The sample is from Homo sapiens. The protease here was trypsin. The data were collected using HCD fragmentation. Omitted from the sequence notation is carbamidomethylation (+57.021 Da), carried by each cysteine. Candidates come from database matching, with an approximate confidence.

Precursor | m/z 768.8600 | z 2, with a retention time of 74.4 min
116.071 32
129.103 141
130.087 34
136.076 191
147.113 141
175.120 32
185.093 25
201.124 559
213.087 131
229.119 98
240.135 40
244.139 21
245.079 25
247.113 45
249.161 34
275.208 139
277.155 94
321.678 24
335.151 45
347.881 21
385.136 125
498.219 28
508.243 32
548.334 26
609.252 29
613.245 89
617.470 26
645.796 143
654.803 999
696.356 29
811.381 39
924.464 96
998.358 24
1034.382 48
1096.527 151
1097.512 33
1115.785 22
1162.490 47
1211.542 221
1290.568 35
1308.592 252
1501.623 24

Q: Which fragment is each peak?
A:
y1-H2O 129.10
y1-NH3 130.09
immonium Y 136.08
y1 147.11
internal PN[Deamidated]-CO 185.09
a2 201.12
internal PN[Deamidated] 213.09
b2 229.12
internal DE 245.08
y2 275.21
internal PN[Deamidated]GD 385.14
b5 498.22
b6 613.25
y11-H2O 2+ 645.80
y11 2+ 654.80
y5 696.36
y6 811.38
y7 924.46
y9 1096.53
y10 1211.54
y11-H2O 1290.57
y11 1308.59

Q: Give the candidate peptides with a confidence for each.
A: DLPN[Deamidated]GDIDEYEKK (99%)

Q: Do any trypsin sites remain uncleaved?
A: 1 found, after K12.

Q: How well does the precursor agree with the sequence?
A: Calculated m/z 768.8568 implies an error of +4.1 ppm.